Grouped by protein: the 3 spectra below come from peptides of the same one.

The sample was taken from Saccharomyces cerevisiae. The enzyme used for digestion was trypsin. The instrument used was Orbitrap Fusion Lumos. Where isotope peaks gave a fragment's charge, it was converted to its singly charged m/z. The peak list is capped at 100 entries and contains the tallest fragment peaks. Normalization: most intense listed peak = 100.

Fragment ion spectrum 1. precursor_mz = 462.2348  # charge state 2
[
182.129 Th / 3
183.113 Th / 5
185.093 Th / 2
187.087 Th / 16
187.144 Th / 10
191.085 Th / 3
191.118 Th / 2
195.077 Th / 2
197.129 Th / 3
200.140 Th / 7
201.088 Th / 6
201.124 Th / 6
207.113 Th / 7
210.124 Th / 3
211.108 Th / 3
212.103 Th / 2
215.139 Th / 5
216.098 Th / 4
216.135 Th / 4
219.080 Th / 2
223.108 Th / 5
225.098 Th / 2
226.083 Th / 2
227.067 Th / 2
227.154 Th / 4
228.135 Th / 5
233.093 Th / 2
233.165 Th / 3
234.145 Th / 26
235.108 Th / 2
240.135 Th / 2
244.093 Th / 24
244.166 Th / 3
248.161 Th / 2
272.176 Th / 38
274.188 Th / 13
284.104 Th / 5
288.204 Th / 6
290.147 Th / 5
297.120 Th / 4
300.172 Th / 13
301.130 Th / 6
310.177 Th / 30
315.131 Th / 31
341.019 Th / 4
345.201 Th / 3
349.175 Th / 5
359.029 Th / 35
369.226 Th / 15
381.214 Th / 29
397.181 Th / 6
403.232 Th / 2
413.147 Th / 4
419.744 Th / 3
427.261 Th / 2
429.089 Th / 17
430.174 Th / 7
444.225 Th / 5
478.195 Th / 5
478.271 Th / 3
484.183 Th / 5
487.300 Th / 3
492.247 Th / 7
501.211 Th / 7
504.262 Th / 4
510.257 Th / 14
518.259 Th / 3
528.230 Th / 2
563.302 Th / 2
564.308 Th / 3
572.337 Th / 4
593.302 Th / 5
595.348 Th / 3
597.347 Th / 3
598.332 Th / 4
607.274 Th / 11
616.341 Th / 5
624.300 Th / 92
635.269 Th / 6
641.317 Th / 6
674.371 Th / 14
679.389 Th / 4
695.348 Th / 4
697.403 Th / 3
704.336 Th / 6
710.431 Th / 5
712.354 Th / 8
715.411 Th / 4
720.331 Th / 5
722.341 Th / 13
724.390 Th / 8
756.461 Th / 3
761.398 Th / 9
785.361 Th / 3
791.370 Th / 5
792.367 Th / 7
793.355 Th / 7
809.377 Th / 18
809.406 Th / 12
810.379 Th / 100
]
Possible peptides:
* LWNEAYK - near certain, 99%
Annotated peaks:
y6+ 810.379
y5+ 624.300
a2+ 272.176
int(NEA) 315.131
y2+ 310.177
y3+ 381.214
y4+ 510.257
b2+ 300.172
y5-NH3+ 607.274
y6-H2O+ 792.367
int(WNEA) 501.211
int(WNE) 430.174
y4-H2O+ 492.247
y6-NH3+ 793.355
int(NEAY) 478.195
int(NEA-H2O) 297.120

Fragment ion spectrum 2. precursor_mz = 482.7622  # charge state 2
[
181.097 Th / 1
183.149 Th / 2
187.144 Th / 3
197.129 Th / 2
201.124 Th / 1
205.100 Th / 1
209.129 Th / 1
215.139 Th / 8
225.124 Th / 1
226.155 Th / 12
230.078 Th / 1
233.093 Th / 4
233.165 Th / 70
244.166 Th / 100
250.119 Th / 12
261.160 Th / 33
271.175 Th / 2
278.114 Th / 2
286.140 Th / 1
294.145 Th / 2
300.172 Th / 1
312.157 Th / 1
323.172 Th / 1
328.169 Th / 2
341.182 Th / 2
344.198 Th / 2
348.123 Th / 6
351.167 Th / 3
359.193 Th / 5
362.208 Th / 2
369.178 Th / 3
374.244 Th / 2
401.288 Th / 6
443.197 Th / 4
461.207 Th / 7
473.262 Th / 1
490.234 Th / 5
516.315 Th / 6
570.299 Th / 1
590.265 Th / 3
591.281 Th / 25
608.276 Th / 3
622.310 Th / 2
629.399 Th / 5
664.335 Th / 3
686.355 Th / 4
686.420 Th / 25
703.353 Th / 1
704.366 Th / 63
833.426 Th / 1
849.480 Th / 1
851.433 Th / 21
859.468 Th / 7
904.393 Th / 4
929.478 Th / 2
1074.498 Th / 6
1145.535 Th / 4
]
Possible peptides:
* LFLTMDPK - near certain, 99%
Annotated peaks:
y2+ 244.166
a2+ 233.165
y6+ 704.366
b2+ 261.160
y5+ 591.281
y7+ 851.433
y2-H2O+ 226.155
int(LT) 215.139
int(LTMD) 461.207
int(TMD) 348.123
y4+ 490.234
y3+ 359.193
y6-H2O+ 686.355
int(TM) 233.093
int(LT-CO) 187.144
int(LT-H2O) 197.129
int(FLT) 362.208
y3-H2O+ 341.182
int(FLT-H2O) 344.198
b3+ 374.244
y7-H2O+ 833.426
int(TM-CO) 205.100
b6-H2O+ 703.353

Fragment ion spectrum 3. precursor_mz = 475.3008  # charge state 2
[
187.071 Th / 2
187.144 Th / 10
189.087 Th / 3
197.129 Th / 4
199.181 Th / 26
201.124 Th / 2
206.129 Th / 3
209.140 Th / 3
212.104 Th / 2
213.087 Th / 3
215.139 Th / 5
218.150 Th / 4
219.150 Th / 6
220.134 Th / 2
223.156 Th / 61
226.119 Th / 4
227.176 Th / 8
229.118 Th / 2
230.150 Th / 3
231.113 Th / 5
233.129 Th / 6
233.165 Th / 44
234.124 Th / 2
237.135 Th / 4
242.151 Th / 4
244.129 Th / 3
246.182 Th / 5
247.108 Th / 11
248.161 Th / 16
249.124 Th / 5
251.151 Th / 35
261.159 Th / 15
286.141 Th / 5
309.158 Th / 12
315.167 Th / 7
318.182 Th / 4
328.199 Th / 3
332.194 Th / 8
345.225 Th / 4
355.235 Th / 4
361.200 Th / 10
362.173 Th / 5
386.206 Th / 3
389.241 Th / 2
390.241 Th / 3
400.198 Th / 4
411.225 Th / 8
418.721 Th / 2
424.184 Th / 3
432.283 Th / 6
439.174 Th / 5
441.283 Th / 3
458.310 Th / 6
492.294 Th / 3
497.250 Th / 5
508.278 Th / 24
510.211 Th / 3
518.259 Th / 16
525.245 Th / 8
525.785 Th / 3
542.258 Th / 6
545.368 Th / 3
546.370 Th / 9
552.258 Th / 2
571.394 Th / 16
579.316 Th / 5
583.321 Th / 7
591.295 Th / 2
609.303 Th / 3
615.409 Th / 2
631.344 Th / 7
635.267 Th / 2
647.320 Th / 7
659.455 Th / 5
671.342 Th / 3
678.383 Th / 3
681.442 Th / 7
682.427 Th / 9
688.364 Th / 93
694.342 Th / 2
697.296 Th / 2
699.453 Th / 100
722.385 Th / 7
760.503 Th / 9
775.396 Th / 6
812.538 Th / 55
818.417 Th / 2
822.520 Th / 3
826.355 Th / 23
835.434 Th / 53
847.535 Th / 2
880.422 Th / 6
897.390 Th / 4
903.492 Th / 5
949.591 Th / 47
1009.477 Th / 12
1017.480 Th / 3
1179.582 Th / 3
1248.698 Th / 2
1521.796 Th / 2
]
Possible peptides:
* HIQLIGLR - near certain, 99%
Annotated peaks:
y6+ 699.453
a2+ 223.156
y7+ 812.538
p+ 949.591
b2+ 251.151
y5+ 571.394
b3-H2O+ 361.200
y6-NH3+ 682.427
y4+ 458.310
y3+ 345.225
int(IQL) 355.235
y3-NH3+ 328.199
y4-NH3+ 441.283
b4+ 492.294

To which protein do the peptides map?
Midasin (MDN1, Q12019).